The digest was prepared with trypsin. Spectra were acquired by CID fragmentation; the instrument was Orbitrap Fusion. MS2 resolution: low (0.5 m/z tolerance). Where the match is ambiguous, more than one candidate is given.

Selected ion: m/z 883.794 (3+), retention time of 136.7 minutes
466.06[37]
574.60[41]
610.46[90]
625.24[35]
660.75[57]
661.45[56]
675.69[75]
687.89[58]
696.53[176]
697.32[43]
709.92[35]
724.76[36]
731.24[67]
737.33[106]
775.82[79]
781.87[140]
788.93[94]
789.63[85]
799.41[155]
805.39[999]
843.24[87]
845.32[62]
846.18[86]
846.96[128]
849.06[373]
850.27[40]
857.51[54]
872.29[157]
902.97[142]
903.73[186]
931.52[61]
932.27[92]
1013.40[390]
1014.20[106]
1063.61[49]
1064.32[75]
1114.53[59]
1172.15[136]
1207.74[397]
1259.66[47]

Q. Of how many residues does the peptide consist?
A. It contains 21 residues.

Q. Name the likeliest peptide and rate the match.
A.
* (+229.16)-K(+229.16)PVFAFATAGQDLGYTTDAMS: firm

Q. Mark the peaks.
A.
ion	m/z
b(4)++	466.06
b(7)++	610.46
y(6)+	625.24
b(9)++	696.53
b(11)++	788.93
y(8)+	845.32
b(12)++	846.96
b(13)++	902.97
b(14)++	931.52
b(15)++	1013.40
b(16)++	1063.61

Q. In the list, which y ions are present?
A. y6 and y8.

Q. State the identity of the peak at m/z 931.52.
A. mz=931.52; ion=b(14)++; description=the first 14 residues (KPVFAFATAGQDLG), charge 2+

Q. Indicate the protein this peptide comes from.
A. Flavodoxin-ferredoxin fusion protein (PAPYR_13542, A0ABQ8UFS8), residues 89 to 109.